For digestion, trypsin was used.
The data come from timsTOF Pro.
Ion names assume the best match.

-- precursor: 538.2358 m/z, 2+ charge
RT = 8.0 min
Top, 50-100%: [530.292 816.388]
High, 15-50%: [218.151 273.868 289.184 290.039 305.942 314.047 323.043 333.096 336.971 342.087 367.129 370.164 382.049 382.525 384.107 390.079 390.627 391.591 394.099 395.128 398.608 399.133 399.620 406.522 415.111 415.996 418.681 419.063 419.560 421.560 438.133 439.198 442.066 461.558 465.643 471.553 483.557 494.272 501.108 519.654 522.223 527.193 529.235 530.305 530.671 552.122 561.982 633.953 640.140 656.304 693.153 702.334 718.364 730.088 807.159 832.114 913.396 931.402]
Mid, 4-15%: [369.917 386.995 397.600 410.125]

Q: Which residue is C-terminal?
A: K = lysine.

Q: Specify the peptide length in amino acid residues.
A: Length: 13 residues.

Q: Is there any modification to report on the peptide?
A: Modifications to report: none.

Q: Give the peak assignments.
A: 218.151: y2; 289.184: y3; 530.292: y6; 702.334: y8; 816.388: y10; 931.402: y11; 913.396: y11-18; 529.235: parent-18^2

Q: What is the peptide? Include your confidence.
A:
  SGDGGGDPSGAAK (prob. 0.99)

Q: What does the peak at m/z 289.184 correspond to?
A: The peak at m/z 289.184 is assigned to y3, which represents the last 3 residues (AAK), charge 1+.